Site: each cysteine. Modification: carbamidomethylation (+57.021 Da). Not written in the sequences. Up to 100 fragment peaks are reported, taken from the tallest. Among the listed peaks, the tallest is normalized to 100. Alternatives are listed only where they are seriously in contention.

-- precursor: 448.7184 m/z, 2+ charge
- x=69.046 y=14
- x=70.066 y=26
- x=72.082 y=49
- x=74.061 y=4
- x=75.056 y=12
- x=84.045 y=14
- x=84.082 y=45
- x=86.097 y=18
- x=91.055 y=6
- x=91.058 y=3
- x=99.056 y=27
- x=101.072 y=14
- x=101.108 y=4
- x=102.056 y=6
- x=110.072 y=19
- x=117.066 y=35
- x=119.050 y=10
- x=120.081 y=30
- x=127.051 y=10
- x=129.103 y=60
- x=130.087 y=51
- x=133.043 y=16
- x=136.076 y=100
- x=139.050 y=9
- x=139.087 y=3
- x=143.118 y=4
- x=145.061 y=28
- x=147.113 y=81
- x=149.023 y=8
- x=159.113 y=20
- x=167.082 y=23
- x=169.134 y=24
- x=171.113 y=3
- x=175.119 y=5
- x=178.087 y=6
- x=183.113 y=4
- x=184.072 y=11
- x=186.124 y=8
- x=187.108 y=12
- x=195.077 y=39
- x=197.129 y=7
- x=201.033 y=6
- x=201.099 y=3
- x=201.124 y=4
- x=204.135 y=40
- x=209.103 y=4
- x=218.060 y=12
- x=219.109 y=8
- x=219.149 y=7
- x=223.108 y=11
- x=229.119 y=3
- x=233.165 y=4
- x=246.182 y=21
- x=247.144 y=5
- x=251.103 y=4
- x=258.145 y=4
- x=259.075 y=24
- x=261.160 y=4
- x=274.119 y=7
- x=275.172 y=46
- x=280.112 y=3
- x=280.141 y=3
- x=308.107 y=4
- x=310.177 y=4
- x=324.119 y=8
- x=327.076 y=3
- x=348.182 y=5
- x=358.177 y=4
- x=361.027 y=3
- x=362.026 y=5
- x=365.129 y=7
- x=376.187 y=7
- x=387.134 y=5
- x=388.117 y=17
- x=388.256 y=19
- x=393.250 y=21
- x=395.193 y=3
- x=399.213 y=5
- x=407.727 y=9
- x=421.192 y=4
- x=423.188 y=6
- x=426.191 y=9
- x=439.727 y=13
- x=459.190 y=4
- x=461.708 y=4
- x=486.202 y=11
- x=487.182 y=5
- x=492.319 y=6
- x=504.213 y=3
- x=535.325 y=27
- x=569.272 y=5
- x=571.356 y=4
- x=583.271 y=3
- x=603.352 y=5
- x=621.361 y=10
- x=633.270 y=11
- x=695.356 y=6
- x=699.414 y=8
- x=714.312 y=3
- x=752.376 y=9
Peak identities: {"147.113": "y1 +K", "204.135": "y2 +G", "275.172": "y3 +A", "388.256": "y4 +L", "535.325": "y5 +F", "695.356": "y6 +C", "348.182": "y6^2+", "752.376": "y7 +G", "145.061": "b2 +GS", "129.103": "y1-H2O", "130.087": "y1-NH3", "186.124": "y2-H2O", "187.108": "y2-NH3", "258.145": "y3-NH3", "127.051": "b2-H2O", "184.072": "b3-H2O", "117.066": "a2", "365.129": "int GCF", "421.192": "int CFL", "84.082": "immonium K-NH3", "86.097": "immonium L/I", "101.108": "immonium K", "120.081": "immonium F", "133.043": "immonium C(cam)"}
ID: GSGCFLAGK [secure]
Modified residues: only the fixed ones | Explained intensity: 42% | Cleavages seen: 7 of 8 | Protein's organism: Dicentrarchus labrax

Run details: Sample from Dicentrarchus labrax. Conditions of this sample: material: liver; time: 85 days of feeding. Proteolysis was carried out with trypsin. The data come from Q Exactive.